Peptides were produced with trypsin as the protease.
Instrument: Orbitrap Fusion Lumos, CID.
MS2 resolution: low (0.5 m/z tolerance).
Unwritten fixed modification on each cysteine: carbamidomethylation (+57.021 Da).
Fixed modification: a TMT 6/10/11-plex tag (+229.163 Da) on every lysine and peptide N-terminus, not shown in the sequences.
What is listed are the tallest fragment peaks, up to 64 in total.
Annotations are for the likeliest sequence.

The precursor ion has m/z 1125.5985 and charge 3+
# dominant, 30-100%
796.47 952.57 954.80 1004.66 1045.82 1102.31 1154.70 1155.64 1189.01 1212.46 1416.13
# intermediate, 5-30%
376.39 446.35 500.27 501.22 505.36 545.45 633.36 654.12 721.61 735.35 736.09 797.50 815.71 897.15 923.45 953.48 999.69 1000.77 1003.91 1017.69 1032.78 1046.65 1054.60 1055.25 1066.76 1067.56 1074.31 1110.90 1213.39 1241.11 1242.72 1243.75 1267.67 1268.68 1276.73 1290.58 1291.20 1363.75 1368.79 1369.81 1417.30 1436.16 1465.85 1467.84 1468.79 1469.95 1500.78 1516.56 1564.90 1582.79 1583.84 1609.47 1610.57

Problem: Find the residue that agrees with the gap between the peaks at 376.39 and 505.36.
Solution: The distance between the peaks is 128.97, which fits the residue mass of glutamate (E), 129.04.

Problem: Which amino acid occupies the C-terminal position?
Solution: That is lysine (K).

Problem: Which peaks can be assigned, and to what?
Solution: 376.39 is y1 | 446.35 is b2 | 500.27 is b5^2 | 505.36 is y2 | 545.45 is b3 | 633.36 is y3 | 654.12 is b8^2 | 796.47 is y4 | 797.50 is y4+i | 815.71 is b10^2 | 897.15 is b11^2 | 952.57 is y6 | 954.80 is b12^2 | 999.69 is b5 | 1000.77 is b5+i | 1003.91 is b13^2 | 1045.82 is b14-H2O^2 | 1054.60 is b14^2 | 1067.56 is y7 | 1102.31 is b15-H2O^2 | 1154.70 is y8 or b16^2 | 1189.01 is y18^2 | 1212.46 is b17^2 | 1241.11 is b18^2 | 1267.67 is y9 | 1290.58 is b19^2 | 1368.79 is y10 | 1369.81 is y10+i | 1416.13 is y20^2 | 1436.16 is b21^2 | 1467.84 is y11 | 1468.79 is y11+i | 1469.95 is b9 | 1564.90 is y12-H2O | 1582.79 is y12 | 1583.84 is y12+i

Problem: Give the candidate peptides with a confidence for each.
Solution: DTVPKPPLYCYDVTISDGVYQEK
Reliability: firm

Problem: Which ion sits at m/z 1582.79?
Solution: The peak at m/z 1582.79 is y12: the last 12 residues (DVTISDGVYQEK), charge 1+.